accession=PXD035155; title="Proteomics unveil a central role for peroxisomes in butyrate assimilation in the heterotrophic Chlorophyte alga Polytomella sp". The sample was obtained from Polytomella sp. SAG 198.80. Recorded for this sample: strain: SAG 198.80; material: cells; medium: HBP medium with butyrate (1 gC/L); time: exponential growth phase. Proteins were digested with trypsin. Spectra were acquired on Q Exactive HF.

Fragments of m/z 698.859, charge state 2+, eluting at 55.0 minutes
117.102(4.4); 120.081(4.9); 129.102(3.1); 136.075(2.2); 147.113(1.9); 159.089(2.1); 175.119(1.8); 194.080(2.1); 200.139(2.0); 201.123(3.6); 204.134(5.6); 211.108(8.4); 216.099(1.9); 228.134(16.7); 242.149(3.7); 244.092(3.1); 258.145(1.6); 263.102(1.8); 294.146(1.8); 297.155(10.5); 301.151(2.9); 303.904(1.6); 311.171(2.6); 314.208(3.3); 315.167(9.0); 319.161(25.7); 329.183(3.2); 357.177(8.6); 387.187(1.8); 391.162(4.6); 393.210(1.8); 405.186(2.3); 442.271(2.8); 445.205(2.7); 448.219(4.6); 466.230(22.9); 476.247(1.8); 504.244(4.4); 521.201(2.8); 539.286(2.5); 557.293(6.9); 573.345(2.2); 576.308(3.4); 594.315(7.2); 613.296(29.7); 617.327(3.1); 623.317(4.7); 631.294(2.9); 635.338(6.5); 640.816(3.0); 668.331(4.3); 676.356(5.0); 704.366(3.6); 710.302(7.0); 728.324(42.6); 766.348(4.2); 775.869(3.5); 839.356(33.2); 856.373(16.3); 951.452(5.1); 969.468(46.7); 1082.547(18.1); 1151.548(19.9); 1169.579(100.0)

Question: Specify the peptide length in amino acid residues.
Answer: It has 12 residues.

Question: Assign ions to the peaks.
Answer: y1+ +K (147.11); y2+ +G (204.13); y3+ +N[Deamidated] (319.16); y4+ +F (466.23); y5+ +F (613.30); y6+ +D (728.32); y8+ +LQ (969.47); y9+ +L (1082.55); y10+ +S (1169.58); b2+ +VQ (228.13); b3+ +S (315.17); y1-H2O+ (129.10); y3-H2O+ (301.15); y4-H2O+ (448.22); y7-NH3+ (839.36); y8-H2O+ (951.45); y11-NH3++ (640.82); b2-NH3+ (211.11); b3-H2O+ (297.16); a2+ (200.14); internal SL (201.12); internal QS (216.10); internal LQ (242.15); internal QD (244.09); internal DF (263.10); internal QSL-H2O (311.17); internal SLL (314.21); internal QSL (329.18); internal LQD (357.18); internal QDF (391.16); internal LQDF (504.24); immonium F (120.08)

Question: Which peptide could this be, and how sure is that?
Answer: VQSLLQDFFN[Deamidated]GK (very strong)

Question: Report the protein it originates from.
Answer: Heat shock protein 70 (PPAR00522_LOCUS20718, A0A7S0YS78, Polytomella parva), residues 352 to 363 (shared; other genes: 1).

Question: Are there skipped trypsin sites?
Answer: No, none.

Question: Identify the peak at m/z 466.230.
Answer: The peak at m/z 466.230 is y4+: the last 4 residues (FNGK), charge 1+.

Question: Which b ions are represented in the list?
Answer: b2 and b3.